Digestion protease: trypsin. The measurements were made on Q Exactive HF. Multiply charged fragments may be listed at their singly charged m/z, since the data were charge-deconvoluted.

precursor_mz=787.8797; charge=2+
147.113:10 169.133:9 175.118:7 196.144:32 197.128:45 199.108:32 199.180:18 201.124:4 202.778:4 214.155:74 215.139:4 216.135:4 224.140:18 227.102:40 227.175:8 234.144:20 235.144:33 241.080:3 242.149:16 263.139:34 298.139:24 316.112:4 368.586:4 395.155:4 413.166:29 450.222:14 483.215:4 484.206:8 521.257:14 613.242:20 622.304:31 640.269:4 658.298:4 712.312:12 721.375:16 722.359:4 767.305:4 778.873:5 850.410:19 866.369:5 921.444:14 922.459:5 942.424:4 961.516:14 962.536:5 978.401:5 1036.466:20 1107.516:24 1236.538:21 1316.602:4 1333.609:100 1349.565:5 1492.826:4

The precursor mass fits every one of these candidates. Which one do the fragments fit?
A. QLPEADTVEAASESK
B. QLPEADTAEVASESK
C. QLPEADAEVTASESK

C fits best. Matching the b and y ions to the spectrum gives 10 for A, 10 for B and 13 for C.

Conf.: confident, 99%
Labelled peaks: 147.113 -> y1, 234.144 -> y2, 450.222 -> y4, 521.257 -> y5, 622.304 -> y6, 721.375 -> y7, 850.410 -> y8, 921.444 -> y9, 1036.466 -> y10, 1107.516 -> y11, 1236.538 -> y12, 1333.609 -> y13, 242.149 -> b2, 216.135 -> y2-H2O, 1316.602 -> y13-NH3, 658.298 -> y13-H2O²⁺, 224.140 -> b2-H2O, 214.155 -> a2, 778.873 -> parent-H2O²⁺, 199.108 -> int(PE-CO), 201.124 -> int(VT), 227.102 -> int(PE), 298.139 -> int(PEA), 316.112 -> int(EAD), 413.166 -> int(PEAD), 484.206 -> int(PEADA), 613.242 -> int(PEADAE)